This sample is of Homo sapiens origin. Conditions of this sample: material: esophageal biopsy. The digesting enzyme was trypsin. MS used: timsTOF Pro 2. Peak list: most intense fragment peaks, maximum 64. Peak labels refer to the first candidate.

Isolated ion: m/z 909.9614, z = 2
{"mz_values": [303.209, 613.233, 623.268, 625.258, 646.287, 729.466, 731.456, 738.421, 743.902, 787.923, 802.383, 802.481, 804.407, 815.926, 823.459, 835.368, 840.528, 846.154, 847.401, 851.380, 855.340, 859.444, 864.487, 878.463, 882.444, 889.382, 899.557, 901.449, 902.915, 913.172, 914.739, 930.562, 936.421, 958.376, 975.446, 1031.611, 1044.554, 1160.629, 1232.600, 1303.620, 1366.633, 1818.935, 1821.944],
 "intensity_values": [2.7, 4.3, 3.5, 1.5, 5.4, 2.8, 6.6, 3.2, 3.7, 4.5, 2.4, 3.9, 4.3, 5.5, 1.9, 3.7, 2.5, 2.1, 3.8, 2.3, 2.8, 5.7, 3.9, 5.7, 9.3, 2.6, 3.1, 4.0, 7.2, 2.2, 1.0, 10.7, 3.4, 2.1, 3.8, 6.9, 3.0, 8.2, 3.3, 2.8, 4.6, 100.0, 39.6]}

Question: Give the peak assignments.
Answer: 303.21 = y_2, 731.46 = y_6, 802.48 = y_7, 930.56 = y_8, 1031.61 = y_9, 1160.63 = y_10, 743.90 = y_13^2, 815.93 = y_15^2, 889.38 = b_9, 901.45 = precursor-NH3^2, 1818.94 = precursor

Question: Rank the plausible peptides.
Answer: STGSPTQETQAPFIAKR
Estimated confidence: 98%

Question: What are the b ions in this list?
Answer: b9.

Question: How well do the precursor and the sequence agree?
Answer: The calculated m/z comes out at 909.9709, for an error of -10.4 ppm.